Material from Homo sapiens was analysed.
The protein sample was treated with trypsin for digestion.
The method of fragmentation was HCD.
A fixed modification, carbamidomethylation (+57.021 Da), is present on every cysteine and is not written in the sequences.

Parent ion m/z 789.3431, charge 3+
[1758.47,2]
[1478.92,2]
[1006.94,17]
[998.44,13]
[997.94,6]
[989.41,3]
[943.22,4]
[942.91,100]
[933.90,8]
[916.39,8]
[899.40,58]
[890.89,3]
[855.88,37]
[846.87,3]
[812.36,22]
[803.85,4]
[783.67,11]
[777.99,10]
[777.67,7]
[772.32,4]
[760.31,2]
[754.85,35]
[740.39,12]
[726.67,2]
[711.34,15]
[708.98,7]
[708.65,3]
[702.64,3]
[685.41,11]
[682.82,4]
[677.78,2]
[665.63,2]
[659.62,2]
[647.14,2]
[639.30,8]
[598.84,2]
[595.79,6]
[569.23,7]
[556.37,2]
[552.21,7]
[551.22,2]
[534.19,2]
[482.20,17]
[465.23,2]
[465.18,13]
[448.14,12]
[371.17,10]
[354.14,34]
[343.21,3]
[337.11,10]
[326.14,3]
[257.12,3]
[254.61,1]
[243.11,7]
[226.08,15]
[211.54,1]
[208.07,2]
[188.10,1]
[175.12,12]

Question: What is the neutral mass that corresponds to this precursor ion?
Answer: (m/z − 1.00728) × 3 = 2365.007 Da.

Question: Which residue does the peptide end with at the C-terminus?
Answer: R = arginine.

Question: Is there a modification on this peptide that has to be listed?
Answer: Yes, the peptide carries cyclisation to pyroglutamate on the N-terminus.

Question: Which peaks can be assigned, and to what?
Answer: 175.12 -> y_1, 556.37 -> y_4, 685.41 -> y_5, 343.21 -> y_5++, 595.79 -> y_10++, 639.30 -> y_11++, 682.82 -> y_12++, 711.34 -> y_13++, 754.85 -> y_14++, 812.36 -> y_15++, 855.88 -> y_16++, 899.40 -> y_17++, 942.91 -> y_18++, 1006.94 -> y_19++, 226.08 -> b_2, 354.14 -> b_3, 482.20 -> b_4, 569.23 -> b_5, 803.85 -> y_15-NH3++, 846.87 -> y_16-H2O++, 933.90 -> y_18-H2O++, 997.94 -> y_19-H2O++, 998.44 -> y_19-NH3++, 208.07 -> b_2-H2O, 337.11 -> b_3-NH3, 465.18 -> b_4-NH3, 551.22 -> b_5-H2O, 552.21 -> b_5-NH3, 326.14 -> a_3, 783.67 -> precursor-NH3+++, 243.11 -> internal-NQ, 257.12 -> internal-QQ, 371.17 -> internal-NQQ

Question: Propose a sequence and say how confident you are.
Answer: (pyro)-QNQQSSSDSGSSSSSEDERPKR - firm

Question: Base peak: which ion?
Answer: The peak at m/z 942.91 belongs to y_18++, i.e. the last 18 residues (SSSDSGSSSSSEDERPKR), charge 2+.

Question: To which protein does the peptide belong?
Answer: Serine/arginine repetitive matrix protein 1 (SRRM1, Q8IYB3), residues 488 to 509.

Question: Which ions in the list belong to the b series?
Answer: b2, b3, b4 and b5.